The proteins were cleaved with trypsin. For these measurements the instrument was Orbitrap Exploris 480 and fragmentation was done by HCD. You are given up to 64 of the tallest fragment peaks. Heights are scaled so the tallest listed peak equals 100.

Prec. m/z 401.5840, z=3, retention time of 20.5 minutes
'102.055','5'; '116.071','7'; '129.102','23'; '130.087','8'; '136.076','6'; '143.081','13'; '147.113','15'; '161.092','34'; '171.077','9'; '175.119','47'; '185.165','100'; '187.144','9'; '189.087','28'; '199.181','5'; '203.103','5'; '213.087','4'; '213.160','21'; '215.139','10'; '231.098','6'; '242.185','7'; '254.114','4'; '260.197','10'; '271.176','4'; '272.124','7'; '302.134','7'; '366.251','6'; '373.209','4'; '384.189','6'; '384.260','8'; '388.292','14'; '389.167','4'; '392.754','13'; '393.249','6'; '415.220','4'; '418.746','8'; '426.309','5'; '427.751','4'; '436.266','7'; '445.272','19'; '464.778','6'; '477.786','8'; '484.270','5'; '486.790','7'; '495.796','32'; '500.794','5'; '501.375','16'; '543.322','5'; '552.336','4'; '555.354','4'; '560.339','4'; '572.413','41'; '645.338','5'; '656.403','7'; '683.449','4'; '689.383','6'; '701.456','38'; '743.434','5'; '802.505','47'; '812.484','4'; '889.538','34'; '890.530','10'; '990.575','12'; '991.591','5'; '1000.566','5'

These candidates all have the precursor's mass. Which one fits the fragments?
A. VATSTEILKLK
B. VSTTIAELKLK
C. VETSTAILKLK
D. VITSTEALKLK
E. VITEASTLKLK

(D)
The number of matched b and y ions is 5 for A, 6 for B, 5 for C, 13 for D and 10 for E.

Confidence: 0.99
Fragment ions: {"y1": 147.113, "y2": 260.197, "y3": 388.292, "y4": 501.375, "y5": 572.413, "y6": 701.456, "y7": 802.505, "y8": 889.538, "y8++": 445.272, "y9": 990.575, "y9++": 495.796, "y10++": 552.336, "b2": 213.160, "y1-H2O": 129.102, "y1-NH3": 130.087, "y2-H2O": 242.185, "y6-H2O": 683.449, "y7-H2O++": 392.754, "y8-H2O++": 436.266, "y9-H2O++": 486.790, "a2": 185.165, "TS-CO internal": 161.092, "TS-H2O internal": 171.077, "IT-CO internal": 187.144, "TS internal": 189.087, "TE-CO internal": 203.103, "TE-H2O internal": 213.087, "IT internal": 215.139, "TE internal": 231.098, "TEA internal": 302.134, "STEA internal": 389.167, "TEAL internal": 415.220, "ALKL internal": 426.309, "Imm-E": 102.055}